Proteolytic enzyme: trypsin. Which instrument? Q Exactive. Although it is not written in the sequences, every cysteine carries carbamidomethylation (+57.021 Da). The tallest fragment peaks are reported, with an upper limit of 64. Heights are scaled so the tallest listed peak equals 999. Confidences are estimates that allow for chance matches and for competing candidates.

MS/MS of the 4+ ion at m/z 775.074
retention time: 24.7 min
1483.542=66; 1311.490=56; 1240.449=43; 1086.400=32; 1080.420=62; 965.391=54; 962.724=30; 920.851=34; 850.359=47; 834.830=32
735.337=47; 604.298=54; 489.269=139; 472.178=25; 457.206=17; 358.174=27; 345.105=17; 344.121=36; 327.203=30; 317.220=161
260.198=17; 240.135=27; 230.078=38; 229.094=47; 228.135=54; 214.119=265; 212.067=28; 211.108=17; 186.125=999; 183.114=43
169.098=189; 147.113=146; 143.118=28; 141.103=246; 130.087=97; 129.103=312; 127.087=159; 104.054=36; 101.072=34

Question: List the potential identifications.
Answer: NVLNNDQKDTDGDGKGDACDDDMDGDGIK
Match probability: 99%
Could also be: none

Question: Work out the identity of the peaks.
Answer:
147.113: y1
260.198: y2
317.220: y3
489.269: y5
604.298: y6
735.337: y7
850.359: y8
965.391: y9
1080.420: y10
1240.449: y11
1311.490: y12
1483.542: y14
834.830: y16^2
920.851: y18^2
1086.400: y21^2
214.119: b2
327.203: b3
129.103: y1-H2O
130.087: y1-NH3
186.125: a2
228.135: LN internal
229.094: NN internal
230.078: ND internal
344.121: NND internal
345.105: DGDG internal
358.174: GDGK internal
457.206: LNND internal
472.178: NNDQ internal
101.072: imm Q
104.054: imm M